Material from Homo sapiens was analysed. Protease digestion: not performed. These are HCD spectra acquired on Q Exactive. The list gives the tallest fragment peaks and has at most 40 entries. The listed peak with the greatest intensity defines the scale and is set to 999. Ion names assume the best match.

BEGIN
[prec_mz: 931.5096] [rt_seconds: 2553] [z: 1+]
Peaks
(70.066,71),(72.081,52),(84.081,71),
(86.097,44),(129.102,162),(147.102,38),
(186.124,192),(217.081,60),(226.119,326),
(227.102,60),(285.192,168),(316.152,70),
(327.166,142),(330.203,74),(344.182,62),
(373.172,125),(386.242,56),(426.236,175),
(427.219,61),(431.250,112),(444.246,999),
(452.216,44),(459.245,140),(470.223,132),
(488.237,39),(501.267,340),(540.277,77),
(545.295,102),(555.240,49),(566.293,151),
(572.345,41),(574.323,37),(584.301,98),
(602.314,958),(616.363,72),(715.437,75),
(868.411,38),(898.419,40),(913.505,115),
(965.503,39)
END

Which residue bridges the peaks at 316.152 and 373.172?
The interval measures 57.020 and matches glycine (G), residue mass 57.021.

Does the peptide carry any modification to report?
No modification to report.

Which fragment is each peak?
330.20 = y3+ +PTL | 431.25 = y4+ +T | 616.36 = y6+ +GK | 715.44 = y7+ +V | 217.08 = b2+ +SE | 316.15 = b3+ +V | 373.17 = b4+ +G | 501.27 = b5+ +K | 602.31 = b6+ +T | 584.30 = b6-H2O+ | 574.32 = a6+ | 913.51 = precursor-H2O+ | 285.19 = int(VGK) | 386.24 = int(VGKT) | 70.07 = imm P | 72.08 = imm V | 84.08 = imm K-NH3 | 86.10 = imm L/I

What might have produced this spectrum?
{"SEVGKTPTL": 0.99}